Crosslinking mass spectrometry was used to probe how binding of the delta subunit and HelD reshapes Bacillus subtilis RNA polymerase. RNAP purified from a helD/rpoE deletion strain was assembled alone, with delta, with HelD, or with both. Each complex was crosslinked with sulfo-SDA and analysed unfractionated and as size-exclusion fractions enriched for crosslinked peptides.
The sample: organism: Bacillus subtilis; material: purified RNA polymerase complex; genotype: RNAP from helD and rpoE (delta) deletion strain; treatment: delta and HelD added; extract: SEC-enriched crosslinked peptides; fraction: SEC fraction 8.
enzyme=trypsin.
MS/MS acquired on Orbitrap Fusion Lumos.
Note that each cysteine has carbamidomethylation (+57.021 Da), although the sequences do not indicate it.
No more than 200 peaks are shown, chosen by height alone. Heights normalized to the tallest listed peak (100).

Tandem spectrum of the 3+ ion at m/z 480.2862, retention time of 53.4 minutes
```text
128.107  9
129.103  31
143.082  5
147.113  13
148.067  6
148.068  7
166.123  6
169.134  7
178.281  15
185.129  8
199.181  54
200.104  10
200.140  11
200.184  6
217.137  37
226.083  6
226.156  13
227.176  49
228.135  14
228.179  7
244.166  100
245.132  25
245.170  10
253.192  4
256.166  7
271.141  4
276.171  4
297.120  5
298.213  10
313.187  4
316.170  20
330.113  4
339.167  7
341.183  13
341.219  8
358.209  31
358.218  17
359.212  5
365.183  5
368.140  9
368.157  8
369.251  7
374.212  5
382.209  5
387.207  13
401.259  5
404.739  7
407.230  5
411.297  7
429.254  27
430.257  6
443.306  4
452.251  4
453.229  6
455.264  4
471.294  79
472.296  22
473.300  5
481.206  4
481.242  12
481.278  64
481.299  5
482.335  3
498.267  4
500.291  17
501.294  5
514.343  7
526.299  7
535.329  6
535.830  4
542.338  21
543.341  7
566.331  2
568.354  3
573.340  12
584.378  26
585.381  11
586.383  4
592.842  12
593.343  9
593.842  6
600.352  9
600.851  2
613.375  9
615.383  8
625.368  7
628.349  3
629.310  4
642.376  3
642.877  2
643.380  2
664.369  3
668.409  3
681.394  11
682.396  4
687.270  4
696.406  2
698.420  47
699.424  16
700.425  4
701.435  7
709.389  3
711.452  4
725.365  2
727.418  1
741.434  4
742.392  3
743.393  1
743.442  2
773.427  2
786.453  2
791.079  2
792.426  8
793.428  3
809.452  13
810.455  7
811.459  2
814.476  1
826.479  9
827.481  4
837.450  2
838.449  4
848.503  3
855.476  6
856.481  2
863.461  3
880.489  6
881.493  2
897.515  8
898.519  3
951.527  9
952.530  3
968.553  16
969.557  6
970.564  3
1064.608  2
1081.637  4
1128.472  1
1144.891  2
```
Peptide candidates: {"LLMLAAQNILNPK": 0.50, "ILMLAAQNILNPK": 0.50}
The I/L forms fit the peaks equally well.
Peak labels (first sequence):
ion	m/z
y(1)	147.113
y(2)	244.166
y(3)	358.209
y(5)	584.378
y(6)	698.420
y(7)	826.479
y(8)	897.515
b(2)	227.176
b(3)	358.218
b(5)	542.338
b(6)	613.375
b(7)	741.434
b(8)	855.476
b(9)	968.553
b(10)	1081.637
y(1)-H2O	129.103
y(2)-H2O	226.156
y(3)-NH3	341.183
y(6)-NH3	681.394
y(7)-NH3	809.452
y(8)-NH3	880.489
b(8)-NH3	838.449
b(9)-NH3	951.527
a(2)	199.181
a(5)	514.343
a(6)	585.381
a(8)	827.481
int(AA)	143.082
int(LA)	185.129
int(AQ)	200.104
int(NI-CO)	200.140
int(LM-CO)	217.137
int(NI)	228.135
int(LM)	245.132
int(LAA)	256.166
int(AAQ)	271.141
int(MLA)	316.170
int(NIL)	341.219
int(MLAA)	387.207
int(LMLA)	429.254
int(NILN)	455.264
a(2) isotope	200.184
b(2) isotope	228.179
y(2) isotope	245.170
y(3) isotope	359.212
int(LMLA) isotope	430.257
b(5) isotope	543.341
a(6) isotope	586.383
y(6)-NH3 isotope	682.396
y(6) isotope	699.424
y(6) 2nd isotope	700.425
y(7)-NH3 isotope	810.455
y(7)-NH3 2nd isotope	811.459
b(8) isotope	856.481
y(8)-NH3 isotope	881.493
y(8) isotope	898.519
b(9)-NH3 isotope	952.530
b(9) isotope	969.557
b(9) 2nd isotope	970.564